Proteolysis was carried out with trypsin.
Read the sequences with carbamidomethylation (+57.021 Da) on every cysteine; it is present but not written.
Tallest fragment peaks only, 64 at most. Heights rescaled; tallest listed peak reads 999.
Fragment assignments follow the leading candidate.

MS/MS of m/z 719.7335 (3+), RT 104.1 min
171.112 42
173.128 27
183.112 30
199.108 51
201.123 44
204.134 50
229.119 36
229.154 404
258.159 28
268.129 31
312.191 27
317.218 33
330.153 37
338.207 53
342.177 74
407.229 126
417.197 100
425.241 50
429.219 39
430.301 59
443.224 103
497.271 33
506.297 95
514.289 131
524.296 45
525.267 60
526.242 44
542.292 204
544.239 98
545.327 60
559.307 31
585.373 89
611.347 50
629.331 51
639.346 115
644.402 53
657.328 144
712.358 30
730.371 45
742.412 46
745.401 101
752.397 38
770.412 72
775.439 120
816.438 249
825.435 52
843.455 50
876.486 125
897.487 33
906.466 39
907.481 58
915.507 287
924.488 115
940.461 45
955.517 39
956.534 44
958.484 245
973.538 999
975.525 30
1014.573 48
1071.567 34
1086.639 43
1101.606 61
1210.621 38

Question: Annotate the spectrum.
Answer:
y2 +GK	204.134
y3 +I	317.218
y4 +L	430.301
y5 +D	545.327
y6 +V	644.402
y7 +M	775.439
y8 +T	876.486
y9 +P	973.538
b2 +VT	201.123
b4 +QN	443.224
b5 +V	542.292
b6 +S	629.331
b7 +T	730.371
b8 +L	843.455
b9 +D	958.484
b10 +I	1071.567
y9-H2O	955.517
b2-H2O	183.112
b5-NH3	525.267
b7-H2O	712.358
a2	173.128
internal IG	171.112
internal PT	199.108
internal LD	229.119
internal LPT	312.191
internal QNV	342.177
internal STLD	417.197
internal PTMV	429.219
internal PTMVDL	657.328

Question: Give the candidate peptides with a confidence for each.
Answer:
* VTQNVSTLDILPTMVDLIGK (0.99)

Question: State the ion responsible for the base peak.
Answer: That peak, m/z 973.538, is y9: the last 9 residues (PTMVDLIGK), charge 1+.

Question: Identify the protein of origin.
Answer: Choline-sulfatase (SMACR_01636, A0A8S9A1D4), residues 395 to 414.

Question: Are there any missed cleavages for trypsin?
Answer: No missed sites.